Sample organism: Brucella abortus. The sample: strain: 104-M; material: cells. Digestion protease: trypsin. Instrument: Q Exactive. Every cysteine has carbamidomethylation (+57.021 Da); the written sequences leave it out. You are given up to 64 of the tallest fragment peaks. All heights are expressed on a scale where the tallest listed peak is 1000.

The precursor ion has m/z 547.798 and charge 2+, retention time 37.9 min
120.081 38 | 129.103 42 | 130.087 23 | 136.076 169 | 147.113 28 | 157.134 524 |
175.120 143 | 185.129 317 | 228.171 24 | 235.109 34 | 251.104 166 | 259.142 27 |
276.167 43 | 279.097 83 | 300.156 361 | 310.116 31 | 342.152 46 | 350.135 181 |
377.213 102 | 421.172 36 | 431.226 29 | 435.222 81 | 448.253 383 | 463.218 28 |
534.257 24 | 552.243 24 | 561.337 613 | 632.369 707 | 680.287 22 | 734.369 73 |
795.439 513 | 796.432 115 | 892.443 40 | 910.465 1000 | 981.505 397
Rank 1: LADYALATTR (99%)
Modified residues: none; Theoretical neutral mass: 1093.5768 Da; Matched intensity: 92%; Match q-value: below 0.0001; Taxon: Brucella abortus
Explained peaks: {"y1": 175.120, "y2": 276.167, "y3": 377.213, "y4": 448.253, "y5": 561.337, "y6": 632.369, "y7": 795.439, "y8": 910.465, "y9": 981.505, "b2": 185.129, "b3": 300.156, "b4": 463.218, "b5": 534.257, "y2-NH3": 259.142, "y4-NH3": 431.226, "a2": 157.134, "a4": 435.222, "internal YA": 235.109, "internal DY-CO": 251.104, "internal DY": 279.097, "internal ADY": 350.135, "internal ADYA": 421.172, "imm Y": 136.076}